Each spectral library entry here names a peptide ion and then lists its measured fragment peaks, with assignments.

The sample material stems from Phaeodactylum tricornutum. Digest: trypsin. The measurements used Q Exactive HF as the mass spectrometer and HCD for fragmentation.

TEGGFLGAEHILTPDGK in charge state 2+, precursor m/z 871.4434
120.081 | 999 <F immonium>
274.188 | 481
416.215 | 404 <y4>
175.120 | 371
216.098 | 269
204.134 | 264 <y2>
304.128 | 244
129.103 | 205 <y1-H2O>
136.075 | 198
110.072 | 189 <H immonium>
203.102 | 175 <a2>
517.265 | 158 <y5>
1192.621 | 141
472.276 | 138
489.276 | 126
621.340 | 123
233.166 | 121
800.422 | 119
1236.558 | 117
722.388 | 115
1137.587 | 103 <y11>
903.494 | 101
147.113 | 101 <y1>
319.162 | 100 <y3>
398.203 | 99 <y4-H2O>
322.140 | 94
630.348 | 90 <y6>
318.094 | 88
271.105 | 57
322.186 | 55
389.218 | 55 <FLGA internal>
464.212 | 54
213.088 | 51 <b2-H2O>
345.146 | 50
1486.704 | 50
471.257 | 49
584.341 | 49
231.098 | 48 <b2>
202.082 | 48
990.522 | 48
Reliability: very high, 99%

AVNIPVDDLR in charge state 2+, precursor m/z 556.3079
120.081 | 999
714.376 | 441 <y6>
288.203 | 407 <y2>
175.119 | 399 <y1>
285.156 | 391 <b3>
171.149 | 369
671.384 | 358
136.075 | 316
143.118 | 295 <a2>
129.102 | 285
913.505 | 282
171.113 | 250 <b2>
130.086 | 216
147.112 | 216
199.144 | 200
215.138 | 192
200.139 | 182
197.128 | 150
325.187 | 148 <NIP internal>
183.113 | 129
249.123 | 125
102.055 | 116
229.117 | 103
201.123 | 103
199.180 | 103
159.076 | 93
328.185 | 92
141.102 | 61
787.460 | 55
169.097 | 54
169.133 | 54
240.134 | 54
784.461 | 54
191.117 | 50
214.117 | 50
403.229 | 50 <y3>
338.183 | 46
336.193 | 46
302.190 | 45
246.182 | 44
Reliability: very high, 99%

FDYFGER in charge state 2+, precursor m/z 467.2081
120.081 | 999 <F immonium>
175.119 | 387 <y1>
136.076 | 366 <Y immonium>
671.312 | 206 <y5>
129.102 | 174
448.234 | 170
288.203 | 143
508.253 | 129 <y4>
361.181 | 122 <y3>
561.318 | 115
235.107 | 108 <a2>
217.096 | 103
130.086 | 99
674.391 | 96
158.092 | 92 <y1-NH3>
786.337 | 81 <y6>
147.112 | 78
102.055 | 74 <E immonium>
263.102 | 73 <b2>
322.186 | 73
143.117 | 66
123.080 | 64
367.119 | 40
201.122 | 39
114.091 | 39
260.197 | 38
103.054 | 38
340.257 | 35
199.180 | 35
227.175 | 34
115.086 | 34
213.087 | 31
243.132 | 30
642.388 | 29
127.086 | 29
138.055 | 29
231.096 | 29
496.161 | 28
191.118 | 28
274.123 | 26
Reliability: very high, 99%

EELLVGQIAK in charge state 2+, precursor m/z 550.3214
516.313 | 999 <y5>
259.092 | 867 <b2>
615.382 | 801 <y6>
231.097 | 688 <a2>
129.102 | 602 <y1-H2O>
285.156 | 551 <VGQ internal>
186.088 | 540 <GQ internal>
218.150 | 523 <y2>
175.119 | 481
831.432 | 437
354.165 | 430 <b3-H2O>
136.076 | 430
147.113 | 418 <y1>
181.097 | 380
1017.513 | 376
159.091 | 373
241.081 | 372 <b2-H2O>
728.465 | 366 <y7>
716.404 | 365
331.234 | 361 <y3>
130.087 | 334 <y1-NH3>
299.172 | 322 <GQI internal>
603.318 | 302
199.181 | 282
175.071 | 270
120.081 | 261
372.177 | 250 <b3>
102.055 | 249 <a1>
213.086 | 244
138.055 | 238
360.236 | 237
101.071 | 236 <Q immonium>
398.242 | 231 <LVGQ internal>
233.132 | 228
157.061 | 219
145.097 | 216
195.077 | 207
804.460 | 191
129.066 | 189
130.050 | 188
Reliability: very high, 99%

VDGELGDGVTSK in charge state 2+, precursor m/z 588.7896
129.102 | 999 <y1-H2O>
110.071 | 799
136.076 | 527
147.112 | 441 <y1>
187.108 | 343 <a2>
175.118 | 340
130.086 | 325 <y1-NH3>
204.133 | 292
335.191 | 159 <y3>
663.334 | 143 <y7>
543.269 | 131
491.284 | 127 <y5>
776.407 | 126 <y8>
302.186 | 124
192.103 | 120
169.097 | 117
215.102 | 111 <b2>
244.164 | 105
761.198 | 103
209.972 | 99
977.512 | 94
272.123 | 90 <b3>
120.080 | 90
102.055 | 86 <E immonium>
383.150 | 86
130.049 | 82
209.991 | 81
402.192 | 77
234.144 | 77 <y2>
973.934 | 76
520.262 | 73
222.225 | 71
354.575 | 69
158.092 | 63
120.603 | 61
Reliability: very high, 99%